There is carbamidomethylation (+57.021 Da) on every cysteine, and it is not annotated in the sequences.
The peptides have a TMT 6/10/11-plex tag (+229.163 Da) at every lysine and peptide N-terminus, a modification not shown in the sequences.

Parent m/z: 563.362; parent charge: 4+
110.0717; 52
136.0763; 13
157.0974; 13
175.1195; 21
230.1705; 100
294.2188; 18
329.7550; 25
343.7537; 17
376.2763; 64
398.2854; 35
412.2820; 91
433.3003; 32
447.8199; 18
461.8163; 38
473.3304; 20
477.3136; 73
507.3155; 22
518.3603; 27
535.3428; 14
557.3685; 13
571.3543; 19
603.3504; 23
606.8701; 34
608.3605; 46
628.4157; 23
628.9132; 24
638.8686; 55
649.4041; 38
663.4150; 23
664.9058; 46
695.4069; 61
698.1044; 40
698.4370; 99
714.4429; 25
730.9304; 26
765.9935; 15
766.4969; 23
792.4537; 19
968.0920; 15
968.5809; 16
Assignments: y_1 +K 376.2763, y_2 +G 433.3003, y_4++ +YK 477.3136, y_6++ +FN[+0.9840] 608.3605, y_7++ +I 664.9058, y_8++ +V 714.4429, b_1++ +K 294.2188, b_2++ +V 343.7537, b_3++ +H 412.2820, b_4++ +V 461.8163, b_5++ +I 518.3603, b_7++ +FN[+0.9840] 649.4041, b_8++ +Y 730.9304, H immonium 110.0717, Y immonium 136.0763, cleaved tag 230.1705
Proposed sequence: KVHVIFN[+0.9840]YKGK (near certain)
Modified residues: deamidation on N7 | Formula: C96[13C]16H180N20[15N]4O23 | Intensity explained: 51%

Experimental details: The sample material stems from Mus musculus. Sample conditions: material: bone marrow myeloid progenitor cells (Lineage- Sca1- Kit+); genotypes mixed: control (Elp3 floxed) and Elp3-deficient (Elp3 floxed vav-iCre), 3 each. Enzymatic digestion was performed using trypsin. Instrument: Q Exactive.